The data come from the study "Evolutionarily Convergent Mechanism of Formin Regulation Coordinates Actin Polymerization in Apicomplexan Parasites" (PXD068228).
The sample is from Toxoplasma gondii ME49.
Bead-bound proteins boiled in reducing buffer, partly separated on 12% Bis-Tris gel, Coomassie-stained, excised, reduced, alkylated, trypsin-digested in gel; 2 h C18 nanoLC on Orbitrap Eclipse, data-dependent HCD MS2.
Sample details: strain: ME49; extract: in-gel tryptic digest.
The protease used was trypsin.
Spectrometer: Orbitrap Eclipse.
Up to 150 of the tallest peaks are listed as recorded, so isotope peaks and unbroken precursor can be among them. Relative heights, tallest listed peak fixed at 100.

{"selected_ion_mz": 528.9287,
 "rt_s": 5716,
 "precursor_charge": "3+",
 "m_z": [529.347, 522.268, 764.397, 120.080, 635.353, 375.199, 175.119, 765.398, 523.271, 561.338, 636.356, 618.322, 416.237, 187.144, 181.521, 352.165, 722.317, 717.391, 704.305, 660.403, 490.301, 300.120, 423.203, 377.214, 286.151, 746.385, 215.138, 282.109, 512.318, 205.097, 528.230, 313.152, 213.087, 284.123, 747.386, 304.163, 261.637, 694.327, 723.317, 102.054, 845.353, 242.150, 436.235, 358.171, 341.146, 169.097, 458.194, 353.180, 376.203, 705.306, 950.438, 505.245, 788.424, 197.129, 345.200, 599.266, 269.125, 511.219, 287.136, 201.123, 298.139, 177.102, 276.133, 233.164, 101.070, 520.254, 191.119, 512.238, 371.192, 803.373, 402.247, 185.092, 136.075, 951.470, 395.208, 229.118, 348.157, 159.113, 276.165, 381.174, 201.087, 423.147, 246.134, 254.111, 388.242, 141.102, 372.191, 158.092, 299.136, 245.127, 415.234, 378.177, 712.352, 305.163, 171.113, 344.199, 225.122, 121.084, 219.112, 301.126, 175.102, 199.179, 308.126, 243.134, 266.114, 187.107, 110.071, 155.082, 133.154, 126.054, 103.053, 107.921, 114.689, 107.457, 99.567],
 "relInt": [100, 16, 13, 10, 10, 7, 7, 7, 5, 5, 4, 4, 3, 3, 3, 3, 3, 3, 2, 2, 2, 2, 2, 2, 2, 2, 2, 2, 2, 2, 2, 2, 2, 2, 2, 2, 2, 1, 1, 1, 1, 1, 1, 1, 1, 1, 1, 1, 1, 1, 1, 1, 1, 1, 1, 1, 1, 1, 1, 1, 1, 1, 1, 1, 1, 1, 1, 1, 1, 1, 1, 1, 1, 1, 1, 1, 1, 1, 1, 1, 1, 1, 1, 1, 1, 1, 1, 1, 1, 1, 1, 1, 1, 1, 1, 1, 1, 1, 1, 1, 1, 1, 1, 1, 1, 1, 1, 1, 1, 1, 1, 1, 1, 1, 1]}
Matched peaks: 102.054 E immonium, 120.080 F immonium, 121.084 F immonium M+1, 141.102 internal AP-CO, 158.092 y1-NH3, 159.113 internal SV-CO, 169.097 internal AP, 175.119 y1, 177.102 a2, 185.092 internal PD-CO, 187.107 internal SV, 191.119 internal FA-CO, 201.087 internal AE, 201.123 internal VE-CO, 205.097 b2, 213.087 internal PD, 219.112 internal FA, 225.122 internal EL-H2O, 229.118 internal VE, 243.134 internal EL, 261.637 y4^2, 276.133 internal GFA, 282.109 internal PDS-H2O, 284.123 internal APD, 286.151 y2-H2O, 287.136 y2-NH3, 300.120 internal PDS, 301.126 internal PDS M+1, 304.163 y2, 305.163 y2 M+1, 348.157 internal FAE, 352.165 b3, 358.171 y3-NH3, 375.199 y3, 376.203 y3 M+1, 395.208 a4, 423.203 b4, 505.245 y4-NH3, 520.254 b5, 522.268 y4, 523.271 y4 M+1, 528.230 internal PDSVE, 618.322 y5-NH3, 635.353 y5, 636.356 y5 M+1, 704.305 b7-H2O, 705.306 b7-H2O M+1, 722.317 b7, 723.317 b7 M+1, 746.385 y6-H2O, 747.386 y6-H2O M+1, 764.397 y6, 765.398 y6 M+1, 803.373 b8-H2O, 950.438 b9
Candidate sequences:
- FGFAPDSVELFAER - very strong
Mods: none
Calculated mass: 1583.7620 Da
Precursor mass error: +1.4 ppm
Bonds covered: 11 of 13
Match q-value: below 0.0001
Protein match: 40S ribosomal protein S3 (RPS3, S8EZS1)
Organism: Toxoplasma gondii
Probably co-isolated: TLPAEVDSLVALTTR/3 at m/z 529.30, with 215.138 b2, 276.165 y2, 377.214 y3, 490.301 y4, 561.338 y5, 660.403 y6